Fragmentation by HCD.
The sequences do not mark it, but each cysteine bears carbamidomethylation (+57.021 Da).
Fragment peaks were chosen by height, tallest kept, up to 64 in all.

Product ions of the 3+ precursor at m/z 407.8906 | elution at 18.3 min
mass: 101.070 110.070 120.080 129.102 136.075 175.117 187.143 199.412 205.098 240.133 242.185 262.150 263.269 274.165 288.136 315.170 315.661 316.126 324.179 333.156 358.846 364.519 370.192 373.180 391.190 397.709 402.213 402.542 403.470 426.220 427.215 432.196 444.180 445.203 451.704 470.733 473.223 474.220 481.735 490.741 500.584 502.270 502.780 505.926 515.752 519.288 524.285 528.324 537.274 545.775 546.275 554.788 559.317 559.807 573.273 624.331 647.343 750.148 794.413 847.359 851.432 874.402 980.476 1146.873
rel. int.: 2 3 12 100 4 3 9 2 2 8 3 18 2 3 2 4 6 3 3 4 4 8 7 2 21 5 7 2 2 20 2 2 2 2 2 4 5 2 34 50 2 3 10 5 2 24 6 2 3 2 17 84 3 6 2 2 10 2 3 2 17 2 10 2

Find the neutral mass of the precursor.
It is 1220.650 Da, since (m/z − 1.00728) × 3 gives that value.

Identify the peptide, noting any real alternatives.
LKEGFQKESR
Conf.: 99%
Could also be: none

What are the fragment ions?
y1 = 175.12, y2 = 262.15, y3 = 391.19, y4 = 519.29, y5 = 647.34, y5^2 = 324.18, y6 = 794.41, y6^2 = 397.71, y7 = 851.43, y7^2 = 426.22, y8 = 980.48, y8^2 = 490.74, y9^2 = 554.79, y9^3 = 370.19, b2 = 242.19, y3-18 = 373.18, y5-18^2 = 315.17, y5-17^2 = 315.66, y8-18^2 = 481.74, y9-17^2 = 546.28, precursor-17^3 = 402.21, GF internal = 205.10, GFQ internal = 333.16, immonium Q = 101.07, immonium F = 120.08